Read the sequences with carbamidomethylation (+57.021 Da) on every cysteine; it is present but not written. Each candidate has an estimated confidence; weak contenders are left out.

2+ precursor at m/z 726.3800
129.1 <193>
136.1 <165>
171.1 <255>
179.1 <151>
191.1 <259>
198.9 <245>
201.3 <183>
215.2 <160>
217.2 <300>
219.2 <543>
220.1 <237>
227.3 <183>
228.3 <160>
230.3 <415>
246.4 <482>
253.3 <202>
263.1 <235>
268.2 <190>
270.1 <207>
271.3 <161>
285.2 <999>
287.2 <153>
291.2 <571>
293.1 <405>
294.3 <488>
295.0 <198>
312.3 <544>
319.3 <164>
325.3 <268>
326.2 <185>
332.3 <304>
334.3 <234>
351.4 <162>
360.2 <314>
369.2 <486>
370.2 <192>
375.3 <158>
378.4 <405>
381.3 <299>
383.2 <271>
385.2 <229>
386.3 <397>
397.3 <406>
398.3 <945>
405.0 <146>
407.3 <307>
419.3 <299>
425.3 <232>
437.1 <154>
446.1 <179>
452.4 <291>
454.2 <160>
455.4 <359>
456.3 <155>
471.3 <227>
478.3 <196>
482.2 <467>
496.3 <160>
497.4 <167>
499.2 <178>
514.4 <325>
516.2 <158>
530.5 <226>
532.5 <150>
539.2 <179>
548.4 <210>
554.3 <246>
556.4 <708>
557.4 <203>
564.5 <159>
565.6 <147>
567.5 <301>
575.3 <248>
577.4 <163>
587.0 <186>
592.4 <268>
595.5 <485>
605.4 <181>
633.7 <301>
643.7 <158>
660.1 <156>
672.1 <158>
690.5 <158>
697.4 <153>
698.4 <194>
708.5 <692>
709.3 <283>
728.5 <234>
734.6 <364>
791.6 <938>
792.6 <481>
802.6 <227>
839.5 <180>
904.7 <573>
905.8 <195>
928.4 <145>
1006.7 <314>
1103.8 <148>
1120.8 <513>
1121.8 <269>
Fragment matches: 291.2 = y3 +SGK; 378.4 = y4 +S; 564.5 = y5 +W; 734.6 = y7 +GL; 791.6 = y8 +G; 904.7 = y9 +L; 1120.8 = y11 +DT; 219.2 = b2 +AF; 332.3 = b3 +I; 548.4 = b5 +DT; 201.3 = b2-H2O; 530.5 = b5-H2O; 419.3 = a4; 792.6 = y8 13C; 905.8 = y9 13C; 1121.8 = y11 13C
Peptide: AFIDTLGGLWSSGK
Confidence: very high, 99%
Modifications: none | Elemental formula: C67H102N16O20 | Precursor mass error: -0.1 ppm | Explained intensity: 22% | Bond coverage: 8 of 13 | Species: Deinococcus radiodurans | Order not shown by the fragments: A1-F2, D4-T5, G8-L9, S12-K14

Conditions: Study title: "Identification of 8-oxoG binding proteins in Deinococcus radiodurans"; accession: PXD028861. The origin of the sample is Deinococcus radiodurans R1 = ATCC 13939 = DSM 20539. enzyme=trypsin. Fragmentation method: HCD. Fragments were measured at unit resolution, so match them within 0.5 m/z.